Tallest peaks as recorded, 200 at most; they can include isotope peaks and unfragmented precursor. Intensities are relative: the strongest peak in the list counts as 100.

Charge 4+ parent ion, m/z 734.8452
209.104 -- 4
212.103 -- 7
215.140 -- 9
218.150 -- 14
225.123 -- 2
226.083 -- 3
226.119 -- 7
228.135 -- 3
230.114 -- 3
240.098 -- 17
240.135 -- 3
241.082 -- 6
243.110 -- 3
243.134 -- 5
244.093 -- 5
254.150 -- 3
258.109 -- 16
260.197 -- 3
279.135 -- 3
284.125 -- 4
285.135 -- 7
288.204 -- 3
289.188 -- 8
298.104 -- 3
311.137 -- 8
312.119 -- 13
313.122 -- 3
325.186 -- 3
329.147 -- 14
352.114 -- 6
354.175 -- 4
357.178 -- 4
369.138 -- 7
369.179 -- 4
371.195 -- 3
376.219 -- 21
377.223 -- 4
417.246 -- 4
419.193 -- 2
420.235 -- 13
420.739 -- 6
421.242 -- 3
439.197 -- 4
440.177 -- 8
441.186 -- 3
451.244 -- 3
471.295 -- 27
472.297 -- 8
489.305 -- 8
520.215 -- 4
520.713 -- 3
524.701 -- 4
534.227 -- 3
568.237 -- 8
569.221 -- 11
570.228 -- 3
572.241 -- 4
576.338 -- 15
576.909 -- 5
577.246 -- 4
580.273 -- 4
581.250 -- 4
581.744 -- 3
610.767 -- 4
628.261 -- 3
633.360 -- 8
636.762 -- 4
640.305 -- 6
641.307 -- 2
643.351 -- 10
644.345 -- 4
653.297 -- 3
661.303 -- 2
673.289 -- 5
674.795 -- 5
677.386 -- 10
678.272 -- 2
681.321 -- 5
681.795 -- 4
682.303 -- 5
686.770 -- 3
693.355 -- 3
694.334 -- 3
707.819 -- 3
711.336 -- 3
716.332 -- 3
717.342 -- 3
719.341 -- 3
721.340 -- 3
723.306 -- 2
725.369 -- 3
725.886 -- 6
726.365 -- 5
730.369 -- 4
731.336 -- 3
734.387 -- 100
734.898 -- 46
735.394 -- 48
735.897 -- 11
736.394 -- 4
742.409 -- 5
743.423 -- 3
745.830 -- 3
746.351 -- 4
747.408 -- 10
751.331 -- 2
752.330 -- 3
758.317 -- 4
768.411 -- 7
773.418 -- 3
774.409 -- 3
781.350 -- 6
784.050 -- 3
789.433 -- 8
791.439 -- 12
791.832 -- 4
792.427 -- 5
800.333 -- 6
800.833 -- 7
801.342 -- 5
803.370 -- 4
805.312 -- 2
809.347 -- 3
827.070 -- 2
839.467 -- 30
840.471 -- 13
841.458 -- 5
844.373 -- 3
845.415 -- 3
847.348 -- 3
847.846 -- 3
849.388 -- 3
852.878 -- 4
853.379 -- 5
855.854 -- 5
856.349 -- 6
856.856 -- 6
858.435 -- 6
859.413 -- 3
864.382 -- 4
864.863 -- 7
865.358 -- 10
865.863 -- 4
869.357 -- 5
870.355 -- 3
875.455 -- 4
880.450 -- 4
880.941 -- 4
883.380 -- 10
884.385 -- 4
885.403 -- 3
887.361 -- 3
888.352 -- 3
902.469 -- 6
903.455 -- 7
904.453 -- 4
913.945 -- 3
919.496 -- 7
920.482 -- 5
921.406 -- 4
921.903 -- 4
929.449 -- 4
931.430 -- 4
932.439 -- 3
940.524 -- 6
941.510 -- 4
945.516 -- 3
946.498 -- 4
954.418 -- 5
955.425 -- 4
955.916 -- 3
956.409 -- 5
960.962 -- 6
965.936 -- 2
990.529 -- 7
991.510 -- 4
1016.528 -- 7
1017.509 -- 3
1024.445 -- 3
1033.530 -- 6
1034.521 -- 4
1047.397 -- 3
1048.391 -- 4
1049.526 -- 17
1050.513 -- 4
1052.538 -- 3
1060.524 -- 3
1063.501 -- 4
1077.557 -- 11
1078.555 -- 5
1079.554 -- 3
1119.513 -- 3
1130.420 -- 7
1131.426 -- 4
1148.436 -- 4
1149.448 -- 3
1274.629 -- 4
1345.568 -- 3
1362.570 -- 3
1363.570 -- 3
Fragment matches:
ion	m/z
int(SAA-18)	212.10
y2	218.15
int(SAA)	230.11
y3	289.19
b3-18	311.14
b3-17	312.12
b3-17 13C	313.12
b3	329.15
int(LNE)	357.18
int(QEL)	371.20
y4	376.22
y4 13C	377.22
b4-18	439.20
b4-17	440.18
y9-18^2+	451.24
y5-18	471.30
y5-18 13C	472.30
y5	489.31
b5-18	568.24
b5-17	569.22
b5-17 13C	570.23
y6	576.34
y7	677.39
b6-18	681.32
b6-17	682.30
b12-18^2+	686.77
b13^2+	752.33
y8-18	773.42
y8-17	774.41
y8	791.44
b14-18^2+	800.33
b14-17^2+	800.83
b14-17^2+ 13C	801.34
b14^2+	809.35
b15-18^2+	864.86
b15-17^2+	865.36
b15-17^2+ 13C	865.86
y17^2+	902.47
y9	919.50
b16-18^2+	921.41
b16-18^2+ 13C	921.90
y10	990.53
y11-17	1060.52
y11	1077.56
y11 13C	1078.56
y11 13C2	1079.55
y21^2+	1119.51
Peptide call: QAEQELSDAHEQLNELSAQNTSISAAK and an aluminium ion in place of three protons (+23.958 Da), position not fixed by the fragments 35%

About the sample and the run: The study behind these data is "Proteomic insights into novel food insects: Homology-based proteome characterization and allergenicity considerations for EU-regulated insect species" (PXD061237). Six edible insect species were profiled by nanoflow LC-MS/MS to build homology-based protein databases and detect allergens. The design compares species rather than treatments. Sample conditions: material: dried whole insect powder. The proteins underwent trypsin digestion. Which instrument? Q Exactive HF.